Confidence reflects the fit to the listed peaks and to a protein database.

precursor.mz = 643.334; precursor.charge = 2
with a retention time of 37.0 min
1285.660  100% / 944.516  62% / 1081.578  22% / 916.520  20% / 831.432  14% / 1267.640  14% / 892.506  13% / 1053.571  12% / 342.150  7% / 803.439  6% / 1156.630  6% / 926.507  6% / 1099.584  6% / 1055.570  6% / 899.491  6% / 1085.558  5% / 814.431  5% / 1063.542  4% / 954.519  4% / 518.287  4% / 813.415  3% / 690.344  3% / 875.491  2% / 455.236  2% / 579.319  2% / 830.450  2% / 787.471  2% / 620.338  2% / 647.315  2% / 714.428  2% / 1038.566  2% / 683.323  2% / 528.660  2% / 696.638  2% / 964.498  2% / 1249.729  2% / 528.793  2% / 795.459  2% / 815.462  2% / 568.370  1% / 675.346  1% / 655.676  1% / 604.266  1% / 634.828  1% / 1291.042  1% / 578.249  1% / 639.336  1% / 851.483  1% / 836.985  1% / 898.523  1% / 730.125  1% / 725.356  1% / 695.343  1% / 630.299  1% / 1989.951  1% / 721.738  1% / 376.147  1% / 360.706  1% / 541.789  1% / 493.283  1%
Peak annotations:
342.150 → y2 +HW
455.236 → y3 +L
795.459 → y6 +RAL
892.506 → y7 +P
1055.570 → y8 +Y
1156.630 → y9 +T
647.315 → b5
831.432 → b7 +AL
944.516 → b8 +L
1081.578 → b9 +H
875.491 → y7-NH3
1038.566 → y8-NH3
376.147 → b3-H2O
630.299 → b5-NH3
813.415 → b7-H2O
926.507 → b8-H2O
1063.542 → b9-H2O
803.439 → a7
916.520 → a8
1053.571 → a9
634.828 → precursor-NH3 2+
1285.660 → precursor
Best hit: ETYPRALLHW
P(correct): 99%
Elemental formula: C61H88N16O15
Monoisotopic mass: 1284.6615 Da
Intensity explained: 77%
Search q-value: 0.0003
Neutral mass: 1284.653 Da

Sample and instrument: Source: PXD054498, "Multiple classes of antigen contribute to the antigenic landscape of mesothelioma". The analysed material came from Homo sapiens. Sample conditions: material: pleural effusion cells; clinical group: epithelioid malignant pleural mesothelioma; extract: HLA class I peptides (W6/32 immunoprecipitation). No protease digestion was performed before the peptides were measured. Instrument: Bruker Daltonics timsTOF series.